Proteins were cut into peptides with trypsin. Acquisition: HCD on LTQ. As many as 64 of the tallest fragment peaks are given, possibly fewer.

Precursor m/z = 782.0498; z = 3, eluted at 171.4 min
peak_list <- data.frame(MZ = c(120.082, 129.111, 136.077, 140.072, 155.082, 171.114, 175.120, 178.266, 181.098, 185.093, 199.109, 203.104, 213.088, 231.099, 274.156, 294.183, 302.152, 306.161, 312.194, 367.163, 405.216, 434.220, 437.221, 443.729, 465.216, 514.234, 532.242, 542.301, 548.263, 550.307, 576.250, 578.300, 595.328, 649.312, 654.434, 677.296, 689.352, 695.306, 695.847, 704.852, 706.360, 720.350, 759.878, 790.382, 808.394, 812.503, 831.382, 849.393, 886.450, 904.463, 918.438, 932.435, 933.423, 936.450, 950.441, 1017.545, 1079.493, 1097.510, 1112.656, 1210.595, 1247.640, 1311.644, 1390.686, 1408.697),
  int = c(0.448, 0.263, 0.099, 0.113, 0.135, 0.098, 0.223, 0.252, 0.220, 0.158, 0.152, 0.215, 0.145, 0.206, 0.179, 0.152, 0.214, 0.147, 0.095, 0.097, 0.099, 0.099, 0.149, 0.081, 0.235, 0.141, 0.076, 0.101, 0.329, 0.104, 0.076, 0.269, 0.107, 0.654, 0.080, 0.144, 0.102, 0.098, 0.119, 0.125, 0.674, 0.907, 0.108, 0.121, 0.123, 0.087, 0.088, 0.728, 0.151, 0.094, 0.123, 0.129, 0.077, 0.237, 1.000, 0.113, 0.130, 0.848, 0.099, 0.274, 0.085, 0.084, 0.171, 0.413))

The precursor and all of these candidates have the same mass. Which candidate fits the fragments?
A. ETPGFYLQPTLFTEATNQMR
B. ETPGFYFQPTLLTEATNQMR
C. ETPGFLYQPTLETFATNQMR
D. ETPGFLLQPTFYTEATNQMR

(A)

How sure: high
Assigned peaks:
mz,ion
175.120,y1 +R
306.161,y2 +M
434.220,y3 +Q
548.263,y4 +N
649.312,y5 +T
720.350,y6 +A
849.393,y7 +E
950.441,y8 +T
1097.510,y9 +F
1210.595,y10 +L
1311.644,y11 +T
1408.697,y12 +P
704.852,y12++
231.099,b2 +ET
532.242,b5 +PGF
695.306,b6 +Y
808.394,b7 +L
936.450,b8 +Q
1247.640,b11 +PTL
831.382,y7-H2O
932.435,y8-H2O
933.423,y8-NH3
1079.493,y9-H2O
1390.686,y12-H2O
695.847,y12-H2O++
759.878,y13-H2O++
213.088,b2-H2O
367.163,b4-H2O
514.234,b5-H2O
677.296,b6-H2O
790.382,b7-H2O
918.438,b8-H2O
203.104,a2
155.082,PG internal
171.114,TP-CO internal
181.098,TP-H2O internal
199.109,TP internal
294.183,PTL-H2O internal
302.152,PGF internal
312.194,PTL internal
405.216,YLQ internal
465.216,PGFY internal
578.300,PGFYL internal
689.352,PTLFTE internal
706.360,PGFYLQ internal
120.082,immonium F
136.077,immonium Y